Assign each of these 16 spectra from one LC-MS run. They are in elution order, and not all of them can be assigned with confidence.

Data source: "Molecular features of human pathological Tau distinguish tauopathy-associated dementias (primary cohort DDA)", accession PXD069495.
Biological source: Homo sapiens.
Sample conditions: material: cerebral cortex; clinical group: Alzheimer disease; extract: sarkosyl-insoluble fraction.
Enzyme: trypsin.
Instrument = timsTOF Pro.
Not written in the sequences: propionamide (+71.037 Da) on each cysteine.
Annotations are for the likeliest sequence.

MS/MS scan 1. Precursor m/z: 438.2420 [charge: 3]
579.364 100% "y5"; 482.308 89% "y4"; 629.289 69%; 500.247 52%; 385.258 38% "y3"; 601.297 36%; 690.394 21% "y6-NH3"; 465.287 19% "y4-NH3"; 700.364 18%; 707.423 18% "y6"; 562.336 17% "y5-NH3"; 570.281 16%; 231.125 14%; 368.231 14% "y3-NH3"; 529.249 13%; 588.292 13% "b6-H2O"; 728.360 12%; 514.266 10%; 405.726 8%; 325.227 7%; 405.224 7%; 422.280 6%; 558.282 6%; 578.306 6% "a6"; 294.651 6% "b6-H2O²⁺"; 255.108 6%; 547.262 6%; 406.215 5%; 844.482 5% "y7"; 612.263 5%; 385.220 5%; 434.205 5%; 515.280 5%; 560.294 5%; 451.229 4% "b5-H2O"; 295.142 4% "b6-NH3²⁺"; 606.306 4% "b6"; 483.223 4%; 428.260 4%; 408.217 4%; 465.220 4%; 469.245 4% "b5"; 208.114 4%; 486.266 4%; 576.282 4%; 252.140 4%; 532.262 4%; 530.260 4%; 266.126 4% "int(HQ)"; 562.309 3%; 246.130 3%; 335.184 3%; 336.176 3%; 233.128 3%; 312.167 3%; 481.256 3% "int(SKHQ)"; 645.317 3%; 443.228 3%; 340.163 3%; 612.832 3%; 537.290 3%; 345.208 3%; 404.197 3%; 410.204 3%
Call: S(-18.01)SPSKHQPPPIR (0.15) / SSPS(-18.01)KHQPPPIR (0.15) / SS(-18.01)PSKHQPPPIR (0.15)
Positional isomers that this scan does not fully resolve.

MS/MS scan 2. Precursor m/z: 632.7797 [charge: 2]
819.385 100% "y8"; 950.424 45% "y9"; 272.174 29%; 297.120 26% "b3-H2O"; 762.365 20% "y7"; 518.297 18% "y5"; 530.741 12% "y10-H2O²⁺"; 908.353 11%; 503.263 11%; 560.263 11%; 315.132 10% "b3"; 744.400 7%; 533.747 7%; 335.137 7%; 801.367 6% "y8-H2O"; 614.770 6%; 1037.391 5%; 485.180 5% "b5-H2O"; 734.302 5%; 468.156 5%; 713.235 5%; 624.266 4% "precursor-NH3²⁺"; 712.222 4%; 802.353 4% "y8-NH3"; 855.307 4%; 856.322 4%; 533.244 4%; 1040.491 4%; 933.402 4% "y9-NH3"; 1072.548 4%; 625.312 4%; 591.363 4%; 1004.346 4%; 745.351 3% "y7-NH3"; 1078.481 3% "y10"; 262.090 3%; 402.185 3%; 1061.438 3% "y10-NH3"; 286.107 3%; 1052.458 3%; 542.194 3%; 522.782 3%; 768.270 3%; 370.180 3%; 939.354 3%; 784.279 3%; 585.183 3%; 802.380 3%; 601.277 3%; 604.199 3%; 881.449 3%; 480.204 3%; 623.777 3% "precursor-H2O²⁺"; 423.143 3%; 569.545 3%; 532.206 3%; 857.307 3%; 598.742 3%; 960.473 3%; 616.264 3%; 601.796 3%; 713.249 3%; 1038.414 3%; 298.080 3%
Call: EGQMGEDGNSIK (0.90)

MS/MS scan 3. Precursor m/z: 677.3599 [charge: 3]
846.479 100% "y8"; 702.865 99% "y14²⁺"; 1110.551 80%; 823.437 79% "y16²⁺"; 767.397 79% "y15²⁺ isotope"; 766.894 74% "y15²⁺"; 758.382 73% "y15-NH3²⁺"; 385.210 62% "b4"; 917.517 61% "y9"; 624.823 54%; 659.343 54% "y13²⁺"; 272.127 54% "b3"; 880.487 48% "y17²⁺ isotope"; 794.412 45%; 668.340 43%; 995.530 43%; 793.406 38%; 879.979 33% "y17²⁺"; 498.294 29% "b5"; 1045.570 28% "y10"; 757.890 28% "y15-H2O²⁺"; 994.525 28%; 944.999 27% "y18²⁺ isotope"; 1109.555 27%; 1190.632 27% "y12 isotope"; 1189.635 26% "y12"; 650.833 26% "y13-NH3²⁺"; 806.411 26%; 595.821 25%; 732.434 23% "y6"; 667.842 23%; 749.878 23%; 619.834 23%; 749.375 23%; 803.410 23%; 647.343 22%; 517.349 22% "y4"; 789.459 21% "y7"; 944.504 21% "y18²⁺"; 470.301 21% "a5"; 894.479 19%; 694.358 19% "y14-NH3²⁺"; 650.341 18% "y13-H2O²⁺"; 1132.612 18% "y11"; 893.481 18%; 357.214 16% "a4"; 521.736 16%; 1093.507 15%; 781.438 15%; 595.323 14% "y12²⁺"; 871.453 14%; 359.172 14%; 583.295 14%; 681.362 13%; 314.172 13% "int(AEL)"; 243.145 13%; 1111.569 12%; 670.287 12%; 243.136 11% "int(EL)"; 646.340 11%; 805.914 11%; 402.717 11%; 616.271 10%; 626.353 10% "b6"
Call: AAELLQSQGSQAGGSQTLKR (0.99)

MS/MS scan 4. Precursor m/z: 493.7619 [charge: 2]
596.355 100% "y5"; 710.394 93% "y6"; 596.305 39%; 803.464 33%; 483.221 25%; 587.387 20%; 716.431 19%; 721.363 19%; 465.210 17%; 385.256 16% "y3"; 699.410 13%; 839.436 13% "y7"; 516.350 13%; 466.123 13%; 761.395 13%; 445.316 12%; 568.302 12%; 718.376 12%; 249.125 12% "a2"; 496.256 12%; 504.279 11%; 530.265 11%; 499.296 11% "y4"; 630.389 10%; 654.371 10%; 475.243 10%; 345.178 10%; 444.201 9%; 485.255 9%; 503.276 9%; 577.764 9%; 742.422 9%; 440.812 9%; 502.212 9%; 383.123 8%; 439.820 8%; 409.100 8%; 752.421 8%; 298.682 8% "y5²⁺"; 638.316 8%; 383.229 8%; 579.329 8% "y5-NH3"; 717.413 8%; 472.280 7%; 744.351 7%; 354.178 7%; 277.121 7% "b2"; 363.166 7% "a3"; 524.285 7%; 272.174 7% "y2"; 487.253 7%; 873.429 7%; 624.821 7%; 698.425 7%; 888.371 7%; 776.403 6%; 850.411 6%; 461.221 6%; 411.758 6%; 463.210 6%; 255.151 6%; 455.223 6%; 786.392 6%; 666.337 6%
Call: FENPNIPR (0.99)

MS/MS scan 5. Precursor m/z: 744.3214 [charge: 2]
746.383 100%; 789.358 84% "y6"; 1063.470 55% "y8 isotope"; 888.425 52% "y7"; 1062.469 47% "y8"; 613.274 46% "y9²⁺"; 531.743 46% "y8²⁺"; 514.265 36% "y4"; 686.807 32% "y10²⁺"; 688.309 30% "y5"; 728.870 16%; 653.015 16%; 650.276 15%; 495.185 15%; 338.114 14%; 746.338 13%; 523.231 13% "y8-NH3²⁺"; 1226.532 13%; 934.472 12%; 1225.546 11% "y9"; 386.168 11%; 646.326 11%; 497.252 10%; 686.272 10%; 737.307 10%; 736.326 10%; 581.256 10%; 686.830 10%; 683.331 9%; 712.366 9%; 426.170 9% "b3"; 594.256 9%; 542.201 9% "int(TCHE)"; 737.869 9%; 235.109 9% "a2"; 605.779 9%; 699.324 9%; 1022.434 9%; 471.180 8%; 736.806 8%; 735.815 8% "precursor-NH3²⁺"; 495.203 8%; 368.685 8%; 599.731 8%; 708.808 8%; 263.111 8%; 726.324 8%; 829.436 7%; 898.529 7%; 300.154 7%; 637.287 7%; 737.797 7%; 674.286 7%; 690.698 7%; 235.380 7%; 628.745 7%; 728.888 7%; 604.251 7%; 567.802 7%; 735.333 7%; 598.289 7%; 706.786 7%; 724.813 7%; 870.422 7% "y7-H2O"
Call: DFYCVTCHETK (0.99)

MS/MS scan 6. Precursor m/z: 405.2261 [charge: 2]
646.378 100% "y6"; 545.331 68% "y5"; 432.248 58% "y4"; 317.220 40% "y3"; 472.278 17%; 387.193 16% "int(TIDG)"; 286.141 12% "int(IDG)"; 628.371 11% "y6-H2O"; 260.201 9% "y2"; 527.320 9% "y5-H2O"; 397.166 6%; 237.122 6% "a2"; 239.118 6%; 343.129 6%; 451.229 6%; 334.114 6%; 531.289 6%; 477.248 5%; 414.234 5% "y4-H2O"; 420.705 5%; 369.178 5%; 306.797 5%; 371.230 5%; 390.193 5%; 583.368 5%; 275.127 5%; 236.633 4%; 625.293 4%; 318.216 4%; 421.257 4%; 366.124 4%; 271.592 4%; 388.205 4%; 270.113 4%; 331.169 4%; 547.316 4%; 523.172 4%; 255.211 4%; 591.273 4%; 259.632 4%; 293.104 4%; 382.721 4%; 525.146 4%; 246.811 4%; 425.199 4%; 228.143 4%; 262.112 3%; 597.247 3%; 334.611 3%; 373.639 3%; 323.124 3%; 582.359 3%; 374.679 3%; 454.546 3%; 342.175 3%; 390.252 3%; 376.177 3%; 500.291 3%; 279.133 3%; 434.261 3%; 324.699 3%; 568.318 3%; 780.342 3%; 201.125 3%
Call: YTIDGLK (0.99)

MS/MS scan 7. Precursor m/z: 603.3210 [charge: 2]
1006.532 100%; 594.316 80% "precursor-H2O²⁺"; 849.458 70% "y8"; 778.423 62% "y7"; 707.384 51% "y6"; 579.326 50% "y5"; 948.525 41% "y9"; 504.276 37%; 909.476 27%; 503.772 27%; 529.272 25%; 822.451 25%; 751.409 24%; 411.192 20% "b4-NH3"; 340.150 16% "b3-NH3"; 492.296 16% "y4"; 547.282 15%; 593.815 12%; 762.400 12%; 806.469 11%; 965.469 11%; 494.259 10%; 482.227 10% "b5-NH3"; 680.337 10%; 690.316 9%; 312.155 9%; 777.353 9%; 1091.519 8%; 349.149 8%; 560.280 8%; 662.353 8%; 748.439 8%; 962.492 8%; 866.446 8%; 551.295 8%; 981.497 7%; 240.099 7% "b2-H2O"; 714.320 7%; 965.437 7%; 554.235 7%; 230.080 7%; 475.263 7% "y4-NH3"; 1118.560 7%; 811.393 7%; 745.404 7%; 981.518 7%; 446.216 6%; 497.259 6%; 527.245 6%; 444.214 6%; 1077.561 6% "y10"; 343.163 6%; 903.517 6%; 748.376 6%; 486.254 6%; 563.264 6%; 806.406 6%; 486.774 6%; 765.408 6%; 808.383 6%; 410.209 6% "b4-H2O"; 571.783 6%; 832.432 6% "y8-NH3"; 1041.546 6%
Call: QEVAAQSGFIR (0.99)

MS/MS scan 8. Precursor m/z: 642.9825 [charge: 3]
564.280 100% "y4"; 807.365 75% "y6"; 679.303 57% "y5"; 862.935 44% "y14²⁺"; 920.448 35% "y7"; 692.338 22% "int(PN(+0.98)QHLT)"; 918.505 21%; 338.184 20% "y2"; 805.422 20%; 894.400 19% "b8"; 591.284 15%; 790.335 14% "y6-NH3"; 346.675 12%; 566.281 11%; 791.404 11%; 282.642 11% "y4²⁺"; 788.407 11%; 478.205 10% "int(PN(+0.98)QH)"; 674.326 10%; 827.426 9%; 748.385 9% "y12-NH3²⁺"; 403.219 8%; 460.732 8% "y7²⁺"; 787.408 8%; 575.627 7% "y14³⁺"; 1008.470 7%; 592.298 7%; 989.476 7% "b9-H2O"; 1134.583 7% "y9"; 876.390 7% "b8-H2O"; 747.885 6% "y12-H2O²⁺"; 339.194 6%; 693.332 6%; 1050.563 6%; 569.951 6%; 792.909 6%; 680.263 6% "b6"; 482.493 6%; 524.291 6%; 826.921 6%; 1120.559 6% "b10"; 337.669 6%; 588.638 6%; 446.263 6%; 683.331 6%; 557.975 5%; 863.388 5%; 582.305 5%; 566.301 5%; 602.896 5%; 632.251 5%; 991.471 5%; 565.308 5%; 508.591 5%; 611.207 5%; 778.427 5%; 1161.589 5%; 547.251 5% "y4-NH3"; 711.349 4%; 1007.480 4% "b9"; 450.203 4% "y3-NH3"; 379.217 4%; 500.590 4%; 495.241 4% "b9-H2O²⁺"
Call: SDPN(+0.98)QHLTIIQDPEYR (0.75) / SDPNQ(+0.98)HLTIIQDPEYR (0.20)
Positional isomers that this scan does not fully resolve.

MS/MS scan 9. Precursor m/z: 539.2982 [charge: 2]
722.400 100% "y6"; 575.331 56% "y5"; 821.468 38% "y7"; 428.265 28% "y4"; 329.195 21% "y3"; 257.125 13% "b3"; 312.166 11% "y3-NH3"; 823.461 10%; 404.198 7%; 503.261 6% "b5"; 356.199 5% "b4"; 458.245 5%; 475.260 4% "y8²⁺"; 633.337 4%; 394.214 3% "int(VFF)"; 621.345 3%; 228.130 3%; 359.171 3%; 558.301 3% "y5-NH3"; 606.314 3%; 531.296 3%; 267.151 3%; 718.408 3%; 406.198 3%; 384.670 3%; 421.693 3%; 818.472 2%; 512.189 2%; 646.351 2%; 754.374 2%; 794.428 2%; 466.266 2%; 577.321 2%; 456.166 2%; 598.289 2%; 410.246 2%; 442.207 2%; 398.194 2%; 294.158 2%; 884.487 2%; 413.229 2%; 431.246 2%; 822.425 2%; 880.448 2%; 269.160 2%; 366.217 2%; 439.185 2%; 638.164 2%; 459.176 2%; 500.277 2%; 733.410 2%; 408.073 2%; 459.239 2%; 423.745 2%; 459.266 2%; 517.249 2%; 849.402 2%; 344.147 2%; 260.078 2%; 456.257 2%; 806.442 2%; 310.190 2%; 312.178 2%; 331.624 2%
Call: AGQVFFVPGR (0.99)

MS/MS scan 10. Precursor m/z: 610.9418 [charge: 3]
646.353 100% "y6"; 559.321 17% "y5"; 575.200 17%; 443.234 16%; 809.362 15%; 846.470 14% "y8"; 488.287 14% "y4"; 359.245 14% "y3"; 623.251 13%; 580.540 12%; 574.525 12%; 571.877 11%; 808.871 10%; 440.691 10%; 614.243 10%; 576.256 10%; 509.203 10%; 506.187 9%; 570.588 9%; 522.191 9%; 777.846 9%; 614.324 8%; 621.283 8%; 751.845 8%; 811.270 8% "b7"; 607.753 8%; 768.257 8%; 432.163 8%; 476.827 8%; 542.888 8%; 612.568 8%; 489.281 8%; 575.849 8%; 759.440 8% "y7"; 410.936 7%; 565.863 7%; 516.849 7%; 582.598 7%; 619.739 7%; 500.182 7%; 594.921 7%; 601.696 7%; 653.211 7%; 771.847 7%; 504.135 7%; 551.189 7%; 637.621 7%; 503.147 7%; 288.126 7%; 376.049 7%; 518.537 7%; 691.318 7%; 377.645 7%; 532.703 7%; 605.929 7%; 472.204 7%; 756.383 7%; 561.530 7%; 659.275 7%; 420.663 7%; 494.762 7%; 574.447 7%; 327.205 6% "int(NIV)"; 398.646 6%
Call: SQNIVTDSSSLSAEAIR + an iron(III) ion in place of three protons (+52.911 Da) (site open) (0.40)

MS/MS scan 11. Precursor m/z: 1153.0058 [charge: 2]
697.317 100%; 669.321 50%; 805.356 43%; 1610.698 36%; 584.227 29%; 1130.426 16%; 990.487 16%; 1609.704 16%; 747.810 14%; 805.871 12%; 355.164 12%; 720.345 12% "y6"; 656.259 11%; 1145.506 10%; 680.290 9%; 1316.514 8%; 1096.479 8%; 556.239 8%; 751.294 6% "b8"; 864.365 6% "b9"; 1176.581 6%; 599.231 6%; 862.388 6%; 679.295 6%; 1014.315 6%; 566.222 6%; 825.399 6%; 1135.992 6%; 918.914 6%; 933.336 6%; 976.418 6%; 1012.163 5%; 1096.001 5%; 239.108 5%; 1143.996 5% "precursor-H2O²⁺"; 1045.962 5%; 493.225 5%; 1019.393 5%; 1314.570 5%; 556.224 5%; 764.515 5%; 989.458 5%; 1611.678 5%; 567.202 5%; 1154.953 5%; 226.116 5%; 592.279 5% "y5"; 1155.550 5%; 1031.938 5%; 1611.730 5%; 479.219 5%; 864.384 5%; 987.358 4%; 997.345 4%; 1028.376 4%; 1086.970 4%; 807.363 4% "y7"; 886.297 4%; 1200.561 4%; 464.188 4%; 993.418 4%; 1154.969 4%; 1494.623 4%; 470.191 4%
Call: TGGAYGEDLGADYN(+0.98)LSQVCDGK (0.35) / TGGAYGEDLGADYNLSQVCDGK selected as M+1 (0.10)
The extra dalton could be deamidation or an isotope peak.

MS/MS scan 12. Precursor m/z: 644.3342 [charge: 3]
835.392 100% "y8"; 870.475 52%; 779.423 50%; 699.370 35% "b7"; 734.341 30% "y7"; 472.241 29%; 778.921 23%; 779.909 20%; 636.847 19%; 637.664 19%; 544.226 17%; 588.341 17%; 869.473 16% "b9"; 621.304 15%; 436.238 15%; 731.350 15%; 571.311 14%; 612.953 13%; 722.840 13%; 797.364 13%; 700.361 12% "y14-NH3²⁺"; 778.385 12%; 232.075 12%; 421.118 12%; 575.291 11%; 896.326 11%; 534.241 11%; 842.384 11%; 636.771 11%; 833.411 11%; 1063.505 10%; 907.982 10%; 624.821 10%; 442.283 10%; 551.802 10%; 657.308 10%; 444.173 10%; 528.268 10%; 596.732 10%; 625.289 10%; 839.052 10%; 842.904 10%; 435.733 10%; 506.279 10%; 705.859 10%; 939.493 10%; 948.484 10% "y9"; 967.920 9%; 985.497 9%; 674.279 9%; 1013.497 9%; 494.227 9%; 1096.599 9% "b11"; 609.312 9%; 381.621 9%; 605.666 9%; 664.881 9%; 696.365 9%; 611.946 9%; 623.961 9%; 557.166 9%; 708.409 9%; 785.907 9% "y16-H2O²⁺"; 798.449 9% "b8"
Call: VQN(+0.98)ATLAVANITNADSATR (0.55) / VQ(+0.98)NATLAVANITNADSATR (0.20)
Positional isomers that this scan does not fully resolve.

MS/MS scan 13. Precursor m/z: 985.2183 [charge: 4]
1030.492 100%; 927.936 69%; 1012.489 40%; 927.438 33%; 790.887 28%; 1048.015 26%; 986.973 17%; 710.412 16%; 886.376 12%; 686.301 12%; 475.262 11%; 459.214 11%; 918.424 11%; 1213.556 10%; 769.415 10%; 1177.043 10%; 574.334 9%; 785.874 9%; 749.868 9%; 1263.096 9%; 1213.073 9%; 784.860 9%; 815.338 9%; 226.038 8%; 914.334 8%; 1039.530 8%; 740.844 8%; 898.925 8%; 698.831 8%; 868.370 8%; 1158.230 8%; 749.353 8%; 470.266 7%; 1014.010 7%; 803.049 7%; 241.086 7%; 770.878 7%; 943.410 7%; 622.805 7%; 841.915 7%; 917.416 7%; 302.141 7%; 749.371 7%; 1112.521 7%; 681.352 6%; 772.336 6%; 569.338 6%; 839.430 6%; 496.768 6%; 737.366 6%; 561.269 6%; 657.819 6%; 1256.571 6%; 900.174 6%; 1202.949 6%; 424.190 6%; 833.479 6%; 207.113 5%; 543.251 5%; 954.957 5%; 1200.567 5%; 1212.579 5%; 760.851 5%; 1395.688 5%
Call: no confident match

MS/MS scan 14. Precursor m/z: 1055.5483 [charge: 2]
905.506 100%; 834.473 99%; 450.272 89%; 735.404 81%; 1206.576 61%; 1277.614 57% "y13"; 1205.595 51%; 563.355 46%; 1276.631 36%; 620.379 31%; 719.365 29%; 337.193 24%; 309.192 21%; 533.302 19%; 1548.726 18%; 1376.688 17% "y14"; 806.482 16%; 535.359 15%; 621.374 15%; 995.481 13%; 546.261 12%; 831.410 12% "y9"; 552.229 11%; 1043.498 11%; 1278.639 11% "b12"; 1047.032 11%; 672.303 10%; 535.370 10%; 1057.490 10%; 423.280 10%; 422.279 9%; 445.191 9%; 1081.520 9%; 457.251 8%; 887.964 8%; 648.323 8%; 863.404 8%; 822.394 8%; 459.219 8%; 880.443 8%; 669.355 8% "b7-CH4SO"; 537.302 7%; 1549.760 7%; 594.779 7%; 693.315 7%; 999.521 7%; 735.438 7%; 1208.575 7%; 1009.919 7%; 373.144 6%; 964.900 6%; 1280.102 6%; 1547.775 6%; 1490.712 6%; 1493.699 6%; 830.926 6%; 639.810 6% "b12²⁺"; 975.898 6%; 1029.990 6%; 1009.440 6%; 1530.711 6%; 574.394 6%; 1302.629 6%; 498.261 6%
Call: M(+15.99)ASVTRAVFGELPSGGGTVEK selected as M+1 (0.60)

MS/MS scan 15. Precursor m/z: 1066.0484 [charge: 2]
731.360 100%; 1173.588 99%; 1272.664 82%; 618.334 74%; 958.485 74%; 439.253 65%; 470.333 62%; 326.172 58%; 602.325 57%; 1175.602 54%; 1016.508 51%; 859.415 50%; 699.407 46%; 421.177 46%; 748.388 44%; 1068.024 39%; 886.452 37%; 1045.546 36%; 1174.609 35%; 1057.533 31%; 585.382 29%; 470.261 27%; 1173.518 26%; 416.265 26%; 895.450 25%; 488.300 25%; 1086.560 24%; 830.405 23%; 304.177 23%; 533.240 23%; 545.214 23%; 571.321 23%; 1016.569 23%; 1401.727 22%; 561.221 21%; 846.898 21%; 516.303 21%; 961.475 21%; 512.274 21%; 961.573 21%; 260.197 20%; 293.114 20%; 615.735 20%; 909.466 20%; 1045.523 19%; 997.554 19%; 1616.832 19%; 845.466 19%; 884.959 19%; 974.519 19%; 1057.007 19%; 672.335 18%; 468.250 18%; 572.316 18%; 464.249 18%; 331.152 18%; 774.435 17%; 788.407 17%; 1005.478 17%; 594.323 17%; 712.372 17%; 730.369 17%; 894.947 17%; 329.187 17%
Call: no confident match

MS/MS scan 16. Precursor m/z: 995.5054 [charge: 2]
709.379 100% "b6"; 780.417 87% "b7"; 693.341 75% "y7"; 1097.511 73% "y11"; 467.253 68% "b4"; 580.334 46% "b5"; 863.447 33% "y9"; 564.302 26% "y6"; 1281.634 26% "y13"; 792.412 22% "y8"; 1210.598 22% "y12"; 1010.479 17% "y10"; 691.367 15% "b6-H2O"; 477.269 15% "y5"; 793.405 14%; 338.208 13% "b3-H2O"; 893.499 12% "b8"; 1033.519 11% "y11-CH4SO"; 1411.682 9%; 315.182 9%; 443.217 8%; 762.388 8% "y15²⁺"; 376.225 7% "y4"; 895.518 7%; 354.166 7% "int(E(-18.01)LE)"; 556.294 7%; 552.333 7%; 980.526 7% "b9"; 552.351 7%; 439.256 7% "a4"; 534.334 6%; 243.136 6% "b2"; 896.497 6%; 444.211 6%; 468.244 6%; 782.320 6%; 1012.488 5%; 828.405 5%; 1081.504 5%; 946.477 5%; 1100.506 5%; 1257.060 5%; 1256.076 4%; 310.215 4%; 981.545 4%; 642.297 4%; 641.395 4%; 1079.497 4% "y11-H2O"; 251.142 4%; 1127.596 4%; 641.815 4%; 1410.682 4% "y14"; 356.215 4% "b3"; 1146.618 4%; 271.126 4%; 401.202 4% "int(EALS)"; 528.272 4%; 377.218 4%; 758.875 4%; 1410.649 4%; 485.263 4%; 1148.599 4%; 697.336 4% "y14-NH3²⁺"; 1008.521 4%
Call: ELLE(-18.01)LEALSM(+15.99)AVESTGTAK (0.55) / ELLELE(-18.01)ALSM(+15.99)AVESTGTAK (0.25)
Positional isomers that this scan does not fully resolve.